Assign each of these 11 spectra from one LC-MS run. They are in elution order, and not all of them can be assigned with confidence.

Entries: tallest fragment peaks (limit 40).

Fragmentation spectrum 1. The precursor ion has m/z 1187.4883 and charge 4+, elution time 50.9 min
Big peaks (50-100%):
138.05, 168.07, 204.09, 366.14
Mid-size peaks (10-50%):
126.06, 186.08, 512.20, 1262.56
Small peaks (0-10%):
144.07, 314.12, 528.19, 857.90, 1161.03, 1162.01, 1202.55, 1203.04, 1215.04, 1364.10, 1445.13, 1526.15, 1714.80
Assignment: unidentified
Precursor neutral mass: 4745.924 Da

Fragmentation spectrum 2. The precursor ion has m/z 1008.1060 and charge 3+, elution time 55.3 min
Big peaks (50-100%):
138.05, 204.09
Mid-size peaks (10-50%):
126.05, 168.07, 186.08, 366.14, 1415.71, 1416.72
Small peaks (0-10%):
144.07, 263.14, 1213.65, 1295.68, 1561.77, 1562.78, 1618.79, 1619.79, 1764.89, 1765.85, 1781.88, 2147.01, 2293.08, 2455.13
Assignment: no peptide assigned
Precursor neutral mass: 3021.296 Da

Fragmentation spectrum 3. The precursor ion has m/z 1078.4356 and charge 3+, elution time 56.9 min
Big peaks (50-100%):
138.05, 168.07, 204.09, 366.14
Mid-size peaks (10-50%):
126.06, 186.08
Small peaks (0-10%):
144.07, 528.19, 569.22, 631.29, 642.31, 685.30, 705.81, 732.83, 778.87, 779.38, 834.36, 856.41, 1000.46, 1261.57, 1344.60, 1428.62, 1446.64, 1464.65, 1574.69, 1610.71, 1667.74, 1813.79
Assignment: N(+1971.72)FTAADWGHSR
Match probability: 0.90
Also possible: nothing close
Error: +0.8 ppm | Species: Mus musculus | Precursor neutral mass: 3232.285 Da
Annotation: 138.05 -> ox HexNAc fragment, 144.07 -> ox HexNAc fragment, 168.07 -> ox HexNAc-2H2O, 186.08 -> ox HexNAc-H2O, 204.09 -> ox HexNAc, 366.14 -> ox HexHexNAc, 528.19 -> ox Hex2HexNAc, 631.29 -> Y0++, 642.31 -> y5, 732.83 -> Y1++, 834.36 -> Y2++, 1000.46 -> y9, 1261.57 -> Y0, 1464.65 -> Y1, 1610.71 -> Y1+Fuc, 1667.74 -> Y2, 1813.79 -> Y2+Fuc

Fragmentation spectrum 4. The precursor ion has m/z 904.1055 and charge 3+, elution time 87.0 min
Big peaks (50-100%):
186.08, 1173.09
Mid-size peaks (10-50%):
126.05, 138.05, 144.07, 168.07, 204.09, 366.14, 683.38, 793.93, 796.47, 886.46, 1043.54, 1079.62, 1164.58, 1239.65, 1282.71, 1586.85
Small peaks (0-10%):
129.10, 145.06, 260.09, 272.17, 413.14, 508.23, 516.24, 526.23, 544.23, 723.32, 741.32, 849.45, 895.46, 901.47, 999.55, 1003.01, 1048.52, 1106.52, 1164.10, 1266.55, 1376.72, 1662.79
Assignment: SGDGGGLSQPLHC(+57.02)PSVLPSVQPR and O-linked sugar of composition HexNAc1Hex1 (+365.132 Da), position not fixed by the fragments
Match probability: 0.90
Also possible: nothing close
Precursor neutral mass: 2709.295 Da
Annotation: 138.05 -> ox HexNAc fragment, 144.07 -> ox HexNAc fragment, 145.06 -> b2, 168.07 -> ox HexNAc-2H2O, 186.08 -> ox HexNAc-H2O, 204.09 -> ox HexNAc, 260.09 -> b3, 272.17 -> y2, 366.14 -> ox HexHexNAc, 413.14 -> b6-H2O, 516.24 -> a7, 526.23 -> b7-H2O, 544.23 -> b7, 683.38 -> y6, 741.32 -> b9-H2O, 793.93 -> y14++, 796.47 -> y7, 849.45 -> y15-NH3++, 901.47 -> y16++, 1043.54 -> y20++, 1079.62 -> y10, 1106.52 -> b12, 1173.09 -> Y0++, 1239.65 -> y11, 1266.55 -> b13, 1376.72 -> y12, 1586.85 -> y14, 1662.79 -> b17

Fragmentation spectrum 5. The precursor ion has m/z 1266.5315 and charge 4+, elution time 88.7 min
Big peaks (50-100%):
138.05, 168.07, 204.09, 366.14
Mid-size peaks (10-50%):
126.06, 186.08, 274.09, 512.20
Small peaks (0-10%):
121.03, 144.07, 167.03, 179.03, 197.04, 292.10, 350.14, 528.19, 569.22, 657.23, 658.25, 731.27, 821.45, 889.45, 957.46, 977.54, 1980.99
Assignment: not identified
Precursor neutral mass: 5062.097 Da

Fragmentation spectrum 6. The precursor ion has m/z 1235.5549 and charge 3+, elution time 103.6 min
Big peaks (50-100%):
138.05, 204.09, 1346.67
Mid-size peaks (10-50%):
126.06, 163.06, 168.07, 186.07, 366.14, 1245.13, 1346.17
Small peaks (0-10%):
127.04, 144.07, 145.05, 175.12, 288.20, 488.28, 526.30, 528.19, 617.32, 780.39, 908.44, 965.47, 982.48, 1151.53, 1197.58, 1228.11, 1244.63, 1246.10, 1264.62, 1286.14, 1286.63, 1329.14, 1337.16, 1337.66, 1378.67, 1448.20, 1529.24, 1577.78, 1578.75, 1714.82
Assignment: NALN(+1216.42)LTFHAQNLGEGGAYEAELR
Match probability: 0.90
Also possible: nothing close
Error: +1.6 ppm | Species: Mus musculus | Precursor neutral mass: 3703.643 Da
Annotation: 138.05 -> ox HexNAc fragment, 144.07 -> ox HexNAc fragment, 168.07 -> ox HexNAc-2H2O, 175.12 -> y1, 186.07 -> ox HexNAc-H2O, 204.09 -> ox HexNAc, 288.20 -> y2, 366.14 -> ox HexHexNAc, 488.28 -> y4, 526.30 -> b5, 528.19 -> ox Hex2HexNAc, 617.32 -> y5, 780.39 -> y6, 908.44 -> y8, 965.47 -> y9, 1151.53 -> y11, 1244.63 -> Y0++, 1264.62 -> y12, 1346.17 -> Y1++, 1378.67 -> y13, 1714.82 -> y16

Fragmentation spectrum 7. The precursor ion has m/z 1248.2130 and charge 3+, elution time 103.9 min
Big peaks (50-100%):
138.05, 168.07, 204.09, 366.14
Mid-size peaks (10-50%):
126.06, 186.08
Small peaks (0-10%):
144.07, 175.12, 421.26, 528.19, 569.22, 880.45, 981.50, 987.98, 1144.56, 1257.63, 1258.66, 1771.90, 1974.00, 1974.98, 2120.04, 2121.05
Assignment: ALN(+1971.72)GSALYTGSSLDFVR
Match probability: 0.90
Also possible: nothing close
Error: +0.9 ppm | Species: Mus musculus | Precursor neutral mass: 3741.617 Da
Annotation: 138.05 -> ox HexNAc fragment, 144.07 -> ox HexNAc fragment, 168.07 -> ox HexNAc-2H2O, 175.12 -> y1, 186.08 -> ox HexNAc-H2O, 204.09 -> ox HexNAc, 366.14 -> ox HexHexNAc, 421.26 -> y3, 528.19 -> ox Hex2HexNAc, 880.45 -> y8, 981.50 -> y9, 1144.56 -> y10, 1974.00 -> Y1, 2120.04 -> Y1+Fuc, 2121.05 -> Y1+Fuc isotope

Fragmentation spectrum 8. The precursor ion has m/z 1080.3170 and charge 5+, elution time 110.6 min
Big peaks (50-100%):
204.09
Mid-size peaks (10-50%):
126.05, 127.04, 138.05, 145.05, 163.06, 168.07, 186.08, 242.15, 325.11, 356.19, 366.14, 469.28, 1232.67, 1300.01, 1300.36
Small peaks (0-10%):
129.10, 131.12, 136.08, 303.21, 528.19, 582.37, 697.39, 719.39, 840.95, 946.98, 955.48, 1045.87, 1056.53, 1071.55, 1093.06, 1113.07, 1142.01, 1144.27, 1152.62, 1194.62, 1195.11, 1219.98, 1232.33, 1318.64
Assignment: IQNILSEKPSVTTVYINN(+1702.58)GSVLQGSSVATIYDRK
Match probability: 0.90
Also possible: nothing close
Error: +1.8 ppm | Species: Mus musculus | Precursor neutral mass: 5396.549 Da
Annotation: 129.10 -> y1-H2O, 136.08 -> immonium Y, 138.05 -> ox HexNAc fragment, 168.07 -> ox HexNAc-2H2O, 186.08 -> ox HexNAc-H2O, 204.09 -> ox HexNAc, 242.15 -> b2, 303.21 -> y2, 356.19 -> b3, 366.14 -> ox HexHexNAc, 469.28 -> b4, 528.19 -> ox Hex2HexNAc, 582.37 -> b5, 697.39 -> b13-H2O++, 719.39 -> y13++, 840.95 -> y16++, 1071.55 -> b20-NH3++, 1093.06 -> y20++, 1194.62 -> y33+++, 1232.33 -> Y0+++, 1232.67 -> Y0+++ isotope, 1300.01 -> Y1+++, 1300.36 -> Y1+++ isotope

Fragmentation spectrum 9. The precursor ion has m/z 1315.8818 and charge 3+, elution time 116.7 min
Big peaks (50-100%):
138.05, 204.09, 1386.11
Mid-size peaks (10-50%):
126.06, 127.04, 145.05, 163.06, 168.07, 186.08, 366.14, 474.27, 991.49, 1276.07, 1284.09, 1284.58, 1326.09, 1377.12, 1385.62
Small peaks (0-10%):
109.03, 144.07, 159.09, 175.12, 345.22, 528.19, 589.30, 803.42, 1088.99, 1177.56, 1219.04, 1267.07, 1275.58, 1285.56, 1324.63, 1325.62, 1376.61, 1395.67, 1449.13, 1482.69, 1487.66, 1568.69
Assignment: GNYGWQAGNHSAFWGMTLDEGIR, glycosylated (about 1378 Da of glycan, composition uncertain)
Match probability: 0.90
Also possible: nothing close
Precursor neutral mass: 3944.624 Da
Annotation: 138.05 -> ox HexNAc fragment, 144.07 -> ox HexNAc fragment, 159.09 -> immonium W, 168.07 -> ox HexNAc-2H2O, 175.12 -> y1, 186.08 -> ox HexNAc-H2O, 204.09 -> ox HexNAc, 345.22 -> y3, 366.14 -> ox HexHexNAc, 474.27 -> y4, 528.19 -> ox Hex2HexNAc, 589.30 -> y5, 803.42 -> y7, 991.49 -> y9, 1177.56 -> y10, 1284.09 -> Y0++, 1284.58 -> Y0++ isotope, 1324.63 -> y11, 1325.62 -> y11 isotope, 1385.62 -> Y1++, 1386.11 -> Y1++ isotope, 1395.67 -> y12, 1482.69 -> y13

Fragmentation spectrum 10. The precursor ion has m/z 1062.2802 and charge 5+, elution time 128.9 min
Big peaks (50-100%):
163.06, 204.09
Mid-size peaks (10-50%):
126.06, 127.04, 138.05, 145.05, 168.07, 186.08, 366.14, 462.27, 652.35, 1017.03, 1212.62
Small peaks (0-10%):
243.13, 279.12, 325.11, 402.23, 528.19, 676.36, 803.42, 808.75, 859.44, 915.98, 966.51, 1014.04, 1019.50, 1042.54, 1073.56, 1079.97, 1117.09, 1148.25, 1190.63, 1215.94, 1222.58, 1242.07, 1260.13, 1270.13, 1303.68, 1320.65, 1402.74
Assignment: VTLDFN(+1864.63)LTDPENGPVLDDALPNSVHGHIPFAK
Match probability: 0.90
Also possible: nothing close
Error: +1.9 ppm | Species: Mus musculus | Precursor neutral mass: 5306.365 Da
Annotation: 138.05 -> ox HexNAc fragment, 168.07 -> ox HexNAc-2H2O, 186.08 -> ox HexNAc-H2O, 204.09 -> ox HexNAc, 366.14 -> ox HexHexNAc, 462.27 -> y4, 528.19 -> ox Hex2HexNAc, 652.35 -> y12++, 676.36 -> y19+++, 803.42 -> b7, 808.75 -> y23+++, 859.44 -> y16++, 915.98 -> y17++, 1014.04 -> y19++, 1019.50 -> b9, 1042.54 -> y20++, 1148.25 -> Y0+++, 1212.62 -> y23++, 1215.94 -> Y1+++, 1270.13 -> y24++, 1303.68 -> y12, 1320.65 -> y25++

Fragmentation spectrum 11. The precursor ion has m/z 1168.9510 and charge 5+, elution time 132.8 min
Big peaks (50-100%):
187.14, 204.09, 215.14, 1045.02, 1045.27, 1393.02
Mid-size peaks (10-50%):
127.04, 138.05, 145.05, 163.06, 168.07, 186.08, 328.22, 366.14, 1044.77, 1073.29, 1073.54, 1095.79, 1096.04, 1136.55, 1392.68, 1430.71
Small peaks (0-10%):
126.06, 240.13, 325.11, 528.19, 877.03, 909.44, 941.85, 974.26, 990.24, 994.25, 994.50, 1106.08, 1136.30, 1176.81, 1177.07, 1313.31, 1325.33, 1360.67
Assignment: no confident match
Precursor neutral mass: 5839.719 Da

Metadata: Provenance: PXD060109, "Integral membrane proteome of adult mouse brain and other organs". The analysed material came from Mus musculus. Experimental condition: genotype: wild type; material: bladder; extract: integral membrane fraction (carbonate-extracted); time: adult. The peptides result from digestion with trypsin.